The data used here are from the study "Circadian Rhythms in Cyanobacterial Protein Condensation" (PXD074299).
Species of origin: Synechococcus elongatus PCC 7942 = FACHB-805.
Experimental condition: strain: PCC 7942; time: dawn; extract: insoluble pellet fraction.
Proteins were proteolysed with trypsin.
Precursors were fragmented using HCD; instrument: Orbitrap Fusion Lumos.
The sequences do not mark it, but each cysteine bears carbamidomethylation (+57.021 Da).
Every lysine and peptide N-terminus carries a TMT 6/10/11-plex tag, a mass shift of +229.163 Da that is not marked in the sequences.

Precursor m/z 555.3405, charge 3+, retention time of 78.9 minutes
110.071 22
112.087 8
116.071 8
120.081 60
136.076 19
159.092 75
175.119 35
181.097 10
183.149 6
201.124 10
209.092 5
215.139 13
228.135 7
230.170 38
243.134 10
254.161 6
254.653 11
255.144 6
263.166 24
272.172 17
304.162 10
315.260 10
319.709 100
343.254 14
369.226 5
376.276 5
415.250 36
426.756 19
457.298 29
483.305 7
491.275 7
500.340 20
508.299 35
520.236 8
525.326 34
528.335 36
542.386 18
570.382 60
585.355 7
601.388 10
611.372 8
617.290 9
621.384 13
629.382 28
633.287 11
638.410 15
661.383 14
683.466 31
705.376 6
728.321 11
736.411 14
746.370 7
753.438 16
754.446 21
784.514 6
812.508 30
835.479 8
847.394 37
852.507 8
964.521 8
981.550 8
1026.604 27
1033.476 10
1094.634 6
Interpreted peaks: y1 175.12, y2 272.17, y4 525.33, y4++ 263.17, y5 638.41, y5++ 319.71, y6 753.44, y7 852.51, y7++ 426.76, y8 981.55, y8++ 491.28, y9 1094.63, y12++ 661.38, b1 343.25, b3 457.30, b4 570.38, b5 683.47, b6 812.51, b8 1026.60, y2-H2O 254.16, y2-NH3 255.14, y4-NH3 508.30, y4-NH3++ 254.65, y5-NH3 621.38, y6-NH3 736.41, y7-NH3 835.48, y8-NH3 964.52, a1 315.26, a4 542.39, a6 784.51, int LE-CO 215.14, int GGI 228.14, int LE 243.13, imm R-NH3 112.09, whole tag 230.17
Assignment: IGGILEVDIPRPR
Confidence: 0.99
Mods: only the fixed ones | Formula: C72[13C]4H131N20[15N]O20 | Share of listed intensity explained: 58% | Bond coverage: 10 of 12 | Source protein: Bicarbonate transport ATP-binding protein CmpC (cmpC, Q55107) | Position in protein: 220-232 | Taxon: Synechococcus elongatus | Precursor neutral mass: 1663.000 Da